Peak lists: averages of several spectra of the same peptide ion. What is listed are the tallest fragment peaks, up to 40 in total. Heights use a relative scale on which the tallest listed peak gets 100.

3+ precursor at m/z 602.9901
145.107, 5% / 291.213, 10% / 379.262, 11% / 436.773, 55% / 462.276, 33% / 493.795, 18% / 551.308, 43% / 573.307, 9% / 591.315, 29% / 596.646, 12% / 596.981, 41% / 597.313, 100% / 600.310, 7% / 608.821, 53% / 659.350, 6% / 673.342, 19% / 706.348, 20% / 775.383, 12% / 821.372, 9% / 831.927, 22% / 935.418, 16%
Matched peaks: 291.21 [y1], 462.28 [y3], 591.32 [y4], 706.35 [y5], 821.37 [y6], 935.42 [y7], 775.38 [y11^2], 379.26 [b4^2], 436.77 [b5^2], 493.80 [b6^2], 551.31 [b7^2], 608.82 [b8^2], 673.34 [b9^2], 573.31 [y4-H2O], 600.31 [b8-NH3^2], 596.98 [prec-H2O^3], 597.31 [prec-NH3^3], 145.11 [cleaved tag]
Peptide matches: {"(itraq4)-IK(itraq4)LNDNDDEGNK(itraq4)": "99%"}
Chemical formula: C67[13C]9H127N20[15N]3O27
Monoisotopic mass: 1805.9485 Da
Share of listed intensity explained: 93%
Bonds covered: 8 of 11
Order not shown by the fragments: K2-N4, G10-N11

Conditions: The origin of the sample is Plasmodium falciparum. These are HCD spectra.